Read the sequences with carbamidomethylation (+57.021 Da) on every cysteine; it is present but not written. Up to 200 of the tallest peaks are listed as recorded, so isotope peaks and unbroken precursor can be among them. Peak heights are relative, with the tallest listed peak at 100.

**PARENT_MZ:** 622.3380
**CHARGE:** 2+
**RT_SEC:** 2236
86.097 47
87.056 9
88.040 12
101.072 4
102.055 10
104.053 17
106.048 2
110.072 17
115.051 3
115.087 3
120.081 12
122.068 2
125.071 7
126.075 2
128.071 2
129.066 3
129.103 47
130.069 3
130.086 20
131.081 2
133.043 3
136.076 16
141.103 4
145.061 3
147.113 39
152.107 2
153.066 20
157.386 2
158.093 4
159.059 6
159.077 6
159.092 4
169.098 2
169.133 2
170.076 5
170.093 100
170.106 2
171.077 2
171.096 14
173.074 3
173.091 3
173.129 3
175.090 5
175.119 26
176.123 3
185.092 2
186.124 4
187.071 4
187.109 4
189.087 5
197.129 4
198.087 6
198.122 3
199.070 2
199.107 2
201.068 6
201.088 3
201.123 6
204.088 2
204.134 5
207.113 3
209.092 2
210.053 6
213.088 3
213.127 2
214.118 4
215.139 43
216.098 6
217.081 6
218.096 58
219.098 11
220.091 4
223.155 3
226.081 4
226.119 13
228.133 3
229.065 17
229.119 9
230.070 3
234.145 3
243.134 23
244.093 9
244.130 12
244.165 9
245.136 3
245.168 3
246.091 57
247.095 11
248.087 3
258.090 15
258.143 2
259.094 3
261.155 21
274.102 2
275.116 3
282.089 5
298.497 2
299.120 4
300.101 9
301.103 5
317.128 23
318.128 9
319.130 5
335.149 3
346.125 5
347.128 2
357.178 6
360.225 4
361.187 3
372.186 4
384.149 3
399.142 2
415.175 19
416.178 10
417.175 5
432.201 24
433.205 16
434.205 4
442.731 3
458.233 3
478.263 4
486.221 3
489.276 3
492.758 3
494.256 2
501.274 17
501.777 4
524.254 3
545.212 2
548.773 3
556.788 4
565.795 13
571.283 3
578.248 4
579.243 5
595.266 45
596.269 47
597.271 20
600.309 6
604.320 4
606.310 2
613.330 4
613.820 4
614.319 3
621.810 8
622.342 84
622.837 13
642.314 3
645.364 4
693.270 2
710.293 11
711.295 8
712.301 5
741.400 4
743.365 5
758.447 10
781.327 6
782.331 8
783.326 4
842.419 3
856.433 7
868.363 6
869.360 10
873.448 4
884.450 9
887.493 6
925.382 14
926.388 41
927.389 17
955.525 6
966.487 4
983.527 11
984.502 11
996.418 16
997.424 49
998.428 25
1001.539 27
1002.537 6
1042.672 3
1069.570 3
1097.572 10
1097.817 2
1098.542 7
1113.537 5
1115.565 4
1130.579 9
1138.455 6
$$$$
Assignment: LENELREVNK
ID confidence: 0.99
Lower-ranked matches: -
Elemental formula: C52H90N16O19
Calculated mass: 1242.6568 Da
Cleavages seen: 8 of 9
Precursor neutral mass: 1242.661 Da
Residues whose order the peaks leave open: R6-E7
Fragment annotation:
- 86.097: L/I immonium
- 87.056: N immonium
- 102.055: E immonium
- 129.103: y1-H2O
- 130.086: y1-NH3
- 147.113: y1
- 215.139: a2
- 243.134: b2
- 244.130: y2-NH3
- 245.136: y2-NH3 13C
- 261.155: y2
- 357.178: b3
- 360.225: y3
- 442.731: b7^2
- 486.221: b4
- 492.758: y8-NH3^2
- 501.274: y8^2
- 501.777: y8^2 13C
- 556.788: y9-H2O^2
- 565.795: y9^2
- 613.330: precursor-H2O^2
- 613.820: precursor-NH3^2
- 614.319: precursor-NH3^2 13C
- 645.364: y5
- 758.447: y6
- 884.450: b7
- 887.493: y7
- 955.525: a8
- 966.487: b8-NH3
- 983.527: b8
- 984.502: y8-NH3
- 1001.539: y8
- 1002.537: y8 13C
- 1069.570: a9
- 1097.572: b9
- 1130.579: y9

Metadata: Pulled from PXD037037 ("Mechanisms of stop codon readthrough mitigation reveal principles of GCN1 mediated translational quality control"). Organisms in this study: Caenorhabditis elegans and Homo sapiens. Worm lysates were used for GFP-Trap or UV-crosslinked biotinylated-probe mRNA pull-down. Bound proteins were digested on-bead with the iST kit (trypsin) and measured label-free on a Q Exactive HF. The proteins underwent trypsin digestion. The instrument was Q Exactive HF, and the fragmentation method was HCD.